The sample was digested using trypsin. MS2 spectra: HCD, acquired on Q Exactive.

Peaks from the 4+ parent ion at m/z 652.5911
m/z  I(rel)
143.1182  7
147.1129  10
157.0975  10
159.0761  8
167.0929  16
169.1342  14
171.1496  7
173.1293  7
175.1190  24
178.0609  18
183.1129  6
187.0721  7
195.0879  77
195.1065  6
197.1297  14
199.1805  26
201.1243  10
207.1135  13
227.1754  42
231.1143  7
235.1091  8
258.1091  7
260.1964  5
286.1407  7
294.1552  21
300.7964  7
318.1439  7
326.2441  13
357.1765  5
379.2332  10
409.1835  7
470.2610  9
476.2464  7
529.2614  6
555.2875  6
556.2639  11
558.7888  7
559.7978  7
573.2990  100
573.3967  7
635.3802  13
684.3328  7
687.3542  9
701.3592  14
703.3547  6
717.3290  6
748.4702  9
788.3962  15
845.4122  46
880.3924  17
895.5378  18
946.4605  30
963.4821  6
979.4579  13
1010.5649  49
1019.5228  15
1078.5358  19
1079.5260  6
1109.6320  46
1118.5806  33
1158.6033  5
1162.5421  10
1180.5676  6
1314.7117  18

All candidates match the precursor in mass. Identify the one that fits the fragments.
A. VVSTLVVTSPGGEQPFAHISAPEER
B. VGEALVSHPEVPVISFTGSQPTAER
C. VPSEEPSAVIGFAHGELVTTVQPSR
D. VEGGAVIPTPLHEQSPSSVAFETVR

Candidate B. b and y ions matched to peaks: 2 for A, 16 for B, 2 for C and 2 for D.

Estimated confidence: 0.99
Peak assignments:
| m/z | ion |
|---|---|
| 175.1190 | y1 +R |
| 476.2464 | y4 +TAE |
| 573.2990 | y5 +P |
| 701.3592 | y6 +Q |
| 788.3962 | y7 +S |
| 845.4122 | y8 +G |
| 946.4605 | y9 +T |
| 1180.5676 | y11 +SF |
| 157.0975 | b2 +VG |
| 286.1407 | b3 +E |
| 357.1765 | b4 +A |
| 470.2610 | b5 +L |
| 1019.5228 | b10 |
| 1118.5806 | b11 +V |
| 559.7978 | b11(2+) |
| 1314.7117 | b13 +PV |
| 555.2875 | y5-18 |
| 684.3328 | y6-17 |
| 1162.5421 | y11-18 |
| 258.1091 | GEA internal |
| 635.3802 | PEVPVI internal |